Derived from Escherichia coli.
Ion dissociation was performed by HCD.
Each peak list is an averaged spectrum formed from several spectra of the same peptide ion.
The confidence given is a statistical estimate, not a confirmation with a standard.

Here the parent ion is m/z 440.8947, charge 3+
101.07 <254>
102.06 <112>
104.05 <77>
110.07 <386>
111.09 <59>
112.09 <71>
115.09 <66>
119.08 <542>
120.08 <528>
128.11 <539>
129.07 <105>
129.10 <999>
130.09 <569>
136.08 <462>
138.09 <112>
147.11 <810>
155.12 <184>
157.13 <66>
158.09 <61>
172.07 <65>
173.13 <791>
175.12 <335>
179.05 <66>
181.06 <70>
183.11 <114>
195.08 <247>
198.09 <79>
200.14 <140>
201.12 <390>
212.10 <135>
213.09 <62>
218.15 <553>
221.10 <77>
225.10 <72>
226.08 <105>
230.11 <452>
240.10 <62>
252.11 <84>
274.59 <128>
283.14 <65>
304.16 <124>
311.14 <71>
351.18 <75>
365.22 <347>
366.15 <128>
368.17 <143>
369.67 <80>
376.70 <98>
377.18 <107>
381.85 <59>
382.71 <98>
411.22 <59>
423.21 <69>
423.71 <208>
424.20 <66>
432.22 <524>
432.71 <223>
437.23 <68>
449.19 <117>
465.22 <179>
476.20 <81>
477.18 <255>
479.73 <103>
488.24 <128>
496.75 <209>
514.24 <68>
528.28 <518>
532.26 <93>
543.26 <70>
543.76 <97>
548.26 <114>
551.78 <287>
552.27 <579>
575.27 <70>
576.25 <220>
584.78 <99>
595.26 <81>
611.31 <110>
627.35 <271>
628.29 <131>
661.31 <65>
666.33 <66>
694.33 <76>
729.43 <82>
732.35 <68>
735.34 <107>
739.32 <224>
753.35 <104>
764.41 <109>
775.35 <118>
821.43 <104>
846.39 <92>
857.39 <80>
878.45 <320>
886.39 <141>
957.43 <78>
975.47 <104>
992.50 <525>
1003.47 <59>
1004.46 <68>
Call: VTQNGGHVYFAK
Posterior probability: 99%
PTMs: none
Molecular formula: C60H89N17O17
Cleavages seen: 11 of 11
Ions assigned: Imm-Q = 101.07, Imm-H = 110.07, Imm-F = 120.08, y1-H2O = 129.10, y1-NH3 = 130.09, Imm-Y = 136.08, y1 = 147.11, int(NG) = 172.07, a2 = 173.13, y3 2+ = 183.11, y2-H2O = 200.14, b2 = 201.12, int(TQ-H2O) = 212.10, y2 = 218.15, int(TQ) = 230.11, int(GGH) = 252.11, int(YF-CO) = 283.14, int(YF) = 311.14, int(GGHV) = 351.18, y3 = 365.22, int(NGGH) = 366.15, y6 2+ = 382.71, y7 2+ = 411.22, y9-NH3 2+ = 488.24, y9 2+ = 496.75, y4 = 528.28, b10-H2O 2+ = 543.26, b10-NH3 2+ = 543.76, b10 2+ = 552.27, y11 2+ = 611.31, y5 = 627.35, a7 = 666.33, b7 = 694.33, y6 = 764.41, y7 = 821.43, y8 = 878.45, y9-NH3 = 975.47, y9 = 992.50